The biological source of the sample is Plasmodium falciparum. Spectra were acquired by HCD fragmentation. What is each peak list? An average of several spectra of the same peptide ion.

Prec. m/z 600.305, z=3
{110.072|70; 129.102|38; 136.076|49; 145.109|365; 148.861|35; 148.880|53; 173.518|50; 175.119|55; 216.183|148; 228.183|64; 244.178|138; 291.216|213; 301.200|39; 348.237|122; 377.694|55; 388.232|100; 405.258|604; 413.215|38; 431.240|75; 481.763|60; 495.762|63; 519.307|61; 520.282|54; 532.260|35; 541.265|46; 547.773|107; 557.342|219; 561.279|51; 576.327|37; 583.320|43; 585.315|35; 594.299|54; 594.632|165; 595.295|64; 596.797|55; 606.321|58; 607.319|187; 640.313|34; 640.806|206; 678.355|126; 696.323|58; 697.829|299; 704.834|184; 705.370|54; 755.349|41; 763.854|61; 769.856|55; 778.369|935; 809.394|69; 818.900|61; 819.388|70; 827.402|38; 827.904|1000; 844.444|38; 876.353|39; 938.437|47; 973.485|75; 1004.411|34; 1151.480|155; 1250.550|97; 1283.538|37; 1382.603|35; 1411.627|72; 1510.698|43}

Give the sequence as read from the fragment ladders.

With a charge of 3+, the precursor at m/z 600.305 amounts to 1797.893 Da as a neutral molecule.

The y-ion series, read from the C-terminus, with a start of 19.018 (water plus a proton):
y1 291.216: +272.198 = K(+144.10)
y2 405.258: +114.042 = N
y3 520.282: +115.024 = D
y4 607.319: +87.037 = S
y5 678.355: +71.036 = A
y6 809.394: +131.039 = M
y7 938.437: +129.043 = E
From: last y ion; to: whole peptide (MH+); difference: 860.46 = a gap of unknown composition

b series read N-terminus first; origin at a proton (1.007):
b1 244.178: +243.171 = V with the terminal +144.10
b3 519.307: +275.129 = tentatively F + Q, order unknown
b4 576.327: +57.020 = G
b5 705.370: +129.043 = E

Between the cleavages of b 705.370 and y 938.437, by the precursor mass: 156.10 = R

Together the steps give [iTRAQ4plex]-V[275.129]GEREMASDNK[iTRAQ4plex], with each open stretch written as its mass.

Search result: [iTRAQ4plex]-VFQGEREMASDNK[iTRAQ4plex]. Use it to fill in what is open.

275.129: FQ, 275.127 by calculation
The whole peptide comes to 1797.892 Da, against 1797.893 measured.

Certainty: 99%
Identified fragments:
y1	291.216
y2	405.258
y3	520.282
y4	607.319
y5	678.355
y6	809.394
y7	938.437
y8(2+)	547.773
y10(2+)	640.806
y11(2+)	704.834
y12(2+)	778.369
b1	244.178
b3	519.307
b4	576.327
b5	705.370
b6(2+)	431.240
b7(2+)	495.762
b8(2+)	561.279
b9(2+)	596.797
b10(2+)	640.313
b11(2+)	697.829
y2-17	388.232
y11-17(2+)	696.323
y12-17(2+)	769.856
b6-17	844.444
b7-17	973.485
a1	216.183
precursor-18(3+)	594.299
precursor-17(3+)	594.632
whole tag	145.109